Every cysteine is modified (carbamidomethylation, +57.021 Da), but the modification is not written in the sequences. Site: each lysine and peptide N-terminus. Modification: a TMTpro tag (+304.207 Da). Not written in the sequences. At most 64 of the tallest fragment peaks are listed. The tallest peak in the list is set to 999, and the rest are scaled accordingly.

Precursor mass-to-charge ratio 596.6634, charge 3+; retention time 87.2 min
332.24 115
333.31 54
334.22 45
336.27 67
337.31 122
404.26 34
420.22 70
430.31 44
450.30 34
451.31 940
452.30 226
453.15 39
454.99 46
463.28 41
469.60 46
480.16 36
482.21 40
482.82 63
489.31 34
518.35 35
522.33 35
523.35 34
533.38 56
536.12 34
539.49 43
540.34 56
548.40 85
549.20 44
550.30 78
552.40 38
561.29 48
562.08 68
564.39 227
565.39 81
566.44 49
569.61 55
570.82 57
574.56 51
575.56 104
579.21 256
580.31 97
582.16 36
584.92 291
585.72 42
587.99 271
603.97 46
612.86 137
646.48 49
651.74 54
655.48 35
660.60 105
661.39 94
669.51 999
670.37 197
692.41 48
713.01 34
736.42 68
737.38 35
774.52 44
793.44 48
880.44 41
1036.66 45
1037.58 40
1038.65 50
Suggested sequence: SASWGSTDQLK (very strong, 99%)
Elemental formula: C66[13C]14H128N16[15N]4O25 | Bond coverage: 8 of 10 | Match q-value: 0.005 | Source protein: Protein FAM117B (FAM117B, Q6P1L5) | Precursor neutral mass: 1786.968 Da | Residues whose order the peaks leave open: S1-A2, T7-D8
Interpreted peaks:
451.31: y1
452.30: y1 M+1
463.28: b2
522.33: a3
550.30: b3
564.39: y2
565.39: y2 M+1
612.86: b9++
660.60: b10-H2O++
669.51: b10++
692.41: y3
736.42: b4
737.38: b4 M+1
793.44: b5
880.44: b6

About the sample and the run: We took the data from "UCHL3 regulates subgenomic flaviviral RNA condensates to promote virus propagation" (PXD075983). This sample is of Homo sapiens origin. Biotin-labelled proteins captured on streptavidin magnetic beads, eluted by boiling, digested, TMT labelled, peptides fractionated; LC-MS/MS on Q Exactive Orbitrap. Sample conditions: strain: HEK293; material: streptavidin pulldown of cell lysate; extract: biotinylated proteins (BASU proximity labelling, streptavidin enrichment); mixed conditions: ZIKV sfRNA-BoxB or control RNA motif, Zika virus or mock infection. Peptides were generated by digestion with trypsin. The instrument in this experiment was Q Exactive HF; ions were fragmented by CID. Low-resolution MS/MS; allow 0.5 m/z on fragment masses.